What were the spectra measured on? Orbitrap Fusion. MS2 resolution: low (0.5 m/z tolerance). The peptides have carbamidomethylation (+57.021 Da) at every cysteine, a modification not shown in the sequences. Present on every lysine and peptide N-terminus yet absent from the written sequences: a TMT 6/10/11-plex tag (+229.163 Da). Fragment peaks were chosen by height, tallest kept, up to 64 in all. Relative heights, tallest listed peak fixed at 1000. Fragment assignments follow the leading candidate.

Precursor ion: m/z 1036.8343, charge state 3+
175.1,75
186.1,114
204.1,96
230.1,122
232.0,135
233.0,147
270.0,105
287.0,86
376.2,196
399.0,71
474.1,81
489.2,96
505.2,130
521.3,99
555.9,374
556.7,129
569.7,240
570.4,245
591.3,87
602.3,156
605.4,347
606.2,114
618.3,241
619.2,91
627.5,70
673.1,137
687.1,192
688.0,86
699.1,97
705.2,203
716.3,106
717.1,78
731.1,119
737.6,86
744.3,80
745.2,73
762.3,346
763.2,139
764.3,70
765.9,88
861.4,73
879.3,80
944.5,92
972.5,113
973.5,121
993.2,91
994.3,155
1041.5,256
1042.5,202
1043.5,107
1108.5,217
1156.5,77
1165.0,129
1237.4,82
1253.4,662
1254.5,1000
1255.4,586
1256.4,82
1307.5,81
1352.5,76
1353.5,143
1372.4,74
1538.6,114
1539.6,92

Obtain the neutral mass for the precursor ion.
Neutral mass: 3107.481 Da; formula: (m/z − 1.00728) × 3.

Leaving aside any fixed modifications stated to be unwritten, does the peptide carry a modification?
Yes; phosphorylation on S9.

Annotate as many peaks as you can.
175.1 → y1
232.0 → y2
474.1 → y4
602.3 → y5
716.3 → y6
1156.5 → y9
1253.4 → y10
627.5 → y10 2+
1352.5 → y11
505.2 → b3
618.3 → b4
705.2 → b5
762.3 → b6
972.5 → b8
1307.5 → b11
1254.5 → b21 2+
861.4 → y7-H2O
1165.0 → y20-H2O 2+
744.3 → b6-H2O
1041.5 → b9-H3PO4
605.4 → b11-H3PO4 2+
737.6 → b13-H3PO4 2+
765.9 → b14-H3PO4 2+
944.5 → a8
619.2 → b4 isotope
763.2 → b6 isotope
1042.5 → b9-H3PO4 isotope

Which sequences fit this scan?
TSSISGPLS(ph)PAYTGQVPYNYNQLEGR
P(correct): 99%

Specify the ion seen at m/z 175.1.
The ion y1 gives the peak at m/z 175.1; it corresponds to the last residue (R), charge 1+.

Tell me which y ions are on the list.
y1, y2, y4, y5, y6, y9, y10 and y11.

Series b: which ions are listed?
b3, b4, b5, b6, b8, b11 and b21.